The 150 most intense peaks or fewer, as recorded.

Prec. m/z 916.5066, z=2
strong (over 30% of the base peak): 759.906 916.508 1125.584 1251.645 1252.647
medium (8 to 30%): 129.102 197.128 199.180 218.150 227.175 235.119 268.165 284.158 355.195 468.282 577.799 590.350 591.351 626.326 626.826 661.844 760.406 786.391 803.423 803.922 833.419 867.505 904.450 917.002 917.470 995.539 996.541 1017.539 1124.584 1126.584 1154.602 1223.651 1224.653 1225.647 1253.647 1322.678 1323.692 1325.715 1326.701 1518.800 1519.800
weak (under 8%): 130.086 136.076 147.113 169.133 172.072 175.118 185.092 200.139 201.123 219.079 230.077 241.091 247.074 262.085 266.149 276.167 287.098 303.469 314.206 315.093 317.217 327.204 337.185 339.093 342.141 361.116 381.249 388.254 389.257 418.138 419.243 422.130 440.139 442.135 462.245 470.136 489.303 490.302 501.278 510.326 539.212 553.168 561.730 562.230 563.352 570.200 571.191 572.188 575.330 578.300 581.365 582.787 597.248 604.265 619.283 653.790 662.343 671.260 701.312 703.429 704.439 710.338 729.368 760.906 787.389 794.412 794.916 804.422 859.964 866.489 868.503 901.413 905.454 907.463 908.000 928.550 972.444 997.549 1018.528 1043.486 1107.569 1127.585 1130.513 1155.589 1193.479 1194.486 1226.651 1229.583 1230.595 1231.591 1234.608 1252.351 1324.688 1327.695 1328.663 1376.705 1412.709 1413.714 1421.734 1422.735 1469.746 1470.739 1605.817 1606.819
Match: LLSPVAPHLAEELWTR (0.99)
PTMs: none
Monoisotopic mass: 1830.9992 Da
Matched intensity: 55%
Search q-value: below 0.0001
From protein: Leucine--tRNA ligase (leuS, A0ABM5M0D6)
Precursor neutral mass: 1830.999 Da
Stretches of unproven order: none
Peak labels: 1251.645 y10; 1252.647 y10 M+1; 759.906 y13^2; 916.508 p^2; 803.423 y14^2; 760.406 y13^2 M+1; 626.326 y10^2; 917.002 p^2 M+1; 904.450 y7; 1017.539 y8; 803.922 y14^2 M+1; 1322.678 y11; 1518.800 y13; 268.165 internal-PVA; 661.844 y11^2; 577.799 y9^2; 227.175 b2; 626.826 y10^2 M+1; 199.180 a2; 284.158 internal-SPV; 1253.647 y10 M+2; 355.195 internal-SPVA; 197.128 internal-PV; 1519.800 y13 M+1; 235.119 internal-PH; 833.419 y6; 1154.602 y9; 1323.692 y11 M+1; 314.206 b3; 575.330 y4; 905.454 y7 M+1; 581.365 b6; 1605.817 y14; 175.118 y1; 578.300 y9^2 M+1; 169.133 internal-PV-CO; 1421.734 y12; 1606.819 y14 M+1; 662.343 y11^2 M+1; 201.123 internal-LS; 760.906 y13^2 M+2; 794.916 y14-NH3^2; 266.149 internal-SPV-H2O; 563.352 b6-H2O; 794.412 y14-H2O^2; 1422.735 y12 M+1; 1234.608 y10-NH3; 185.092 internal-SP; 804.422 y14^2 M+2; 276.167 y2; 510.326 b5; 462.245 y3; 928.550 b9; 859.964 y15^2; 908.000 p-NH3^2
Further peaks fit a co-eluting peptide: MDNGSTVEEYITTAVAK [z=2] - 147.113 y1; 218.150 y2; 247.074 b2; 317.217 y3; 361.116 b3; 388.254 y4; 418.138 b4; 489.303 y5; 590.350 y6; 703.429 y7; 995.539 y9; 1124.584 y10; 1223.651 y11; 1324.688 y12

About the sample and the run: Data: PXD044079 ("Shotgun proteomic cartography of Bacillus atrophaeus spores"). The sample was obtained from Bacillus atrophaeus ATCC 9372. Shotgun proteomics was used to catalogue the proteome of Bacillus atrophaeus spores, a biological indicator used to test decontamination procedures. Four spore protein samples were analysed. The sample: strain: ATCC 9372; material: spores; extract: SDS-PAGE single band, trypsin digest. The protease here was trypsin. Tandem mass spectra were obtained on Q Exactive HF.